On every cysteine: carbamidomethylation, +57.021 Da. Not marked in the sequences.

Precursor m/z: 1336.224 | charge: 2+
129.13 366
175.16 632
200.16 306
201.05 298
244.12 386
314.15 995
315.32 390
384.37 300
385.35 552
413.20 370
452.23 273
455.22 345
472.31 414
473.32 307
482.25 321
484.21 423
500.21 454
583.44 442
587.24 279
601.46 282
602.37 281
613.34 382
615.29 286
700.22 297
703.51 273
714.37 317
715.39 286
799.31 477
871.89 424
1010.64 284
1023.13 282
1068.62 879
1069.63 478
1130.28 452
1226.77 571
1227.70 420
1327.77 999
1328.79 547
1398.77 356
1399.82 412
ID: VVDVSTESLTIEATGTPEKLEALLR - near certain
Elemental formula: C116H199N29O42 | Explained intensity: 55% | Bond coverage: 10 of 24 | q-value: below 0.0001 | Protein: Acetolactate synthase small subunit (ilvH, A0QUX7) | Location: 117-141 | Organism: Mycolicibacterium smegmatis | Measured neutral mass: 2670.433 Da | Residues whose order the peaks leave open: V1-D3, T6-E12, G15-T16, P17-K19, L20-E21, A22-L24
Annotation: y12 (1327.77); b3 (314.15); y9 (1068.62); y1 (175.16); y11 (1226.77); y12 isotope (1328.79); y9 isotope (1069.63); b8-18 (799.31); b5 (500.21); y21^2 (1130.28); y11 isotope (1227.70); y4 (472.31); b4 (413.20); y13 (1398.77); b5-18 (482.25); y6 (714.37); y13^2 (700.22); y5 or b6 (601.46)

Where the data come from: Sample origin: Mycolicibacterium smegmatis. Experimental condition: material: whole cells; medium: Middlebrook 7H9; time: mid-exponential phase (OD600 0.8); genotype: wild type. Proteins were cut into peptides with trypsin. The instrument was Orbitrap Fusion. MS2 resolution: low (0.5 m/z tolerance).